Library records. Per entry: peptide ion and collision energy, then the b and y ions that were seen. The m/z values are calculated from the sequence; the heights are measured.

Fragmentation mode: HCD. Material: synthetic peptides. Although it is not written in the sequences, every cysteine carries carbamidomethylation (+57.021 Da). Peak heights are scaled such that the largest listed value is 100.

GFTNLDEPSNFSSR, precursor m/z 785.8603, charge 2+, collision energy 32
175.119 = 4 y1
205.097 = 14 b2
262.151 = 3 y2
306.145 = 6 b3
349.183 = 9 y3
397.693 = 2 y7²⁺
420.188 = 3 b4
496.251 = 6 y4
533.272 = 6 b5
610.294 = 4 y5
697.326 = 4 y6
777.341 = 9 b7
794.379 = 100 y7
923.422 = 37 y8
1038.449 = 65 y9
1151.533 = 18 y10
1265.576 = 10 y11
1366.623 = 3 y12

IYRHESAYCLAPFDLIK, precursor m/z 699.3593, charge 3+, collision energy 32
147.113 = 21 y1
217.132 = 6 b3²⁺
260.197 = 9 y2
277.155 = 2 b2
285.661 = 2 b4²⁺
350.182 = 6 b5²⁺
366.718 = 20 y6²⁺
373.281 = 10 y3
393.698 = 33 b6²⁺
429.217 = 47 b7²⁺
433.256 = 7 b3
488.308 = 11 y4
510.749 = 36 b8²⁺
570.315 = 9 b4
590.764 = 66 b9²⁺
635.376 = 9 y5
647.306 = 17 b10²⁺
682.824 = 11 b11²⁺
732.429 = 100 y6
786.389 = 8 b6
803.466 = 50 y7
857.426 = 35 b7
862.398 = 6 b14²⁺
916.550 = 28 y8
918.941 = 2 b15²⁺
975.483 = 2 b16²⁺
991.993 = 2 y16²⁺
1020.490 = 32 b8
1076.581 = 15 y9
1180.520 = 8 b9
1239.644 = 4 y10
1293.604 = 5 b10
1310.681 = 2 y11
1364.642 = 9 b11

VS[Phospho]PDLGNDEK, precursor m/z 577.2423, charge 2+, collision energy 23
147.113 = 4 y1
267.074 = 67 b2
276.155 = 18 y2
391.182 = 2 y3
444.209 = 41 y8²⁺
479.154 = 5 b4
527.708 = 9 y9²⁺
562.247 = 33 y5
592.238 = 4 b5
675.331 = 17 y6
790.358 = 10 y7
878.329 = 3 b8
887.411 = 100 y8
1054.409 = 8 y9

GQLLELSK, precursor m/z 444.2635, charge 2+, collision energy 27
147.113 = 5 y1
186.087 = 71 b2
234.145 = 15 y2
295.181 = 2 y5²⁺
299.171 = 13 b3
347.229 = 17 y3
351.723 = 2 y6²⁺
476.271 = 24 y4
589.356 = 57 y5
702.440 = 100 y6

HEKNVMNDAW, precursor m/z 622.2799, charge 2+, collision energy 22
205.097 = 21 y1
267.109 = 10 b2
276.134 = 13 y2
391.161 = 3 y3
395.204 = 2 b3
427.203 = 6 b7²⁺
484.716 = 37 b8²⁺
505.204 = 5 y4
509.247 = 2 b4
520.235 = 100 b9²⁺
608.315 = 12 b5
636.245 = 5 y5
735.313 = 1 y6
739.356 = 13 b6
853.398 = 9 b7
968.425 = 15 b8
977.451 = 10 y8
1039.463 = 24 b9
1106.494 = 8 y9

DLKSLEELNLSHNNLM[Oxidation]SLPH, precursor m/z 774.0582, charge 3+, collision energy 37
156.077 = 56 y1
229.118 = 4 b2
253.130 = 100 y2
357.213 = 3 b3
366.214 = 3 y3
444.245 = 10 b4
453.246 = 3 y4
539.759 = 2 y9²⁺
557.329 = 2 b5
583.275 = 2 y10²⁺
600.281 = 2 y5
686.372 = 3 b6
690.362 = 3 b12²⁺
747.383 = 3 b13²⁺
804.405 = 4 b14²⁺
815.415 = 4 b7
827.408 = 2 y7
928.499 = 2 b8
941.451 = 3 y8
982.481 = 1 y17²⁺
1042.542 = 2 b9
1078.510 = 2 y9
1165.542 = 2 y10